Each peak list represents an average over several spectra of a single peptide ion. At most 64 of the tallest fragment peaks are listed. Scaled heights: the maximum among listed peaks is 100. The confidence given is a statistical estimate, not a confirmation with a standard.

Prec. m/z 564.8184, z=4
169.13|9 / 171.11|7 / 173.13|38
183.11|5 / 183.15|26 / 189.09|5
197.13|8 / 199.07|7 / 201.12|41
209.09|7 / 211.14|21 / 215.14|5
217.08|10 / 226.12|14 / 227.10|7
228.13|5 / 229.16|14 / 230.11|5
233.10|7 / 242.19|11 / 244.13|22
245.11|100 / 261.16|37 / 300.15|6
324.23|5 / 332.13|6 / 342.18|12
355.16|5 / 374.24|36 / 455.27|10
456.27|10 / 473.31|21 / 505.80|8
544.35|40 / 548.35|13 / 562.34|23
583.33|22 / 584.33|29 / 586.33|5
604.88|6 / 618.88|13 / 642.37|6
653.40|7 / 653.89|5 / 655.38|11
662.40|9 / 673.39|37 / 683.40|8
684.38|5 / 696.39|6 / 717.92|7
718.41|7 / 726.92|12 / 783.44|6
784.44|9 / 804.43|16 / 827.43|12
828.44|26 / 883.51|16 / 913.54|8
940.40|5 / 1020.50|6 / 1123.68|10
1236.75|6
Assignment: IKLTEKAEPLISEMEAVINK [near certain, 99%]
Mods: none | Molecular formula: C100H174N24O32S | Theoretical neutral mass: 2255.2447 Da | Matched intensity: 62% | Bond coverage: 12 of 19 | Source protein: Transcriptional regulator SlyA (slyA, P0A8W2)
Matched peaks:
- 169.13: b3-H2O++
- 171.11: int(AV)
- 173.13: int(IS-CO)
- 183.11: int(IS-H2O)
- 183.15: int(PL-CO)
- 189.09: int(SE-CO)
- 197.13: int(LT-H2O)
- 199.07: int(SE-H2O)
- 201.12: int(IS)
- 209.09: int(EP-H2O)
- 211.14: int(PL)
- 215.14: int(LT)
- 217.08: int(SE)
- 227.10: int(EP)
- 228.13: int(IN)
- 242.19: b2+
- 244.13: y2-NH3+
- 261.16: y2+
- 300.15: int(EAV)
- 324.23: int(PLI)
- 332.13: int(MEA)
- 374.24: y3+
- 473.31: y4+
- 505.80: b9++
- 544.35: y5+
- 562.34: b10++
- 618.88: b11++
- 653.89: b12-NH3++
- 655.38: y6-H2O+
- 662.40: b12++
- 673.39: y6+
- 717.92: b13-H2O++
- 718.41: b13-NH3++
- 726.92: b13++
- 783.44: b14-H2O++
- 804.43: y7+
- 913.54: b8+
- 1020.50: y9+
- 1123.68: b10+
- 1236.75: b11+

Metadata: The origin of the sample is Escherichia coli. Ion dissociation was performed by HCD.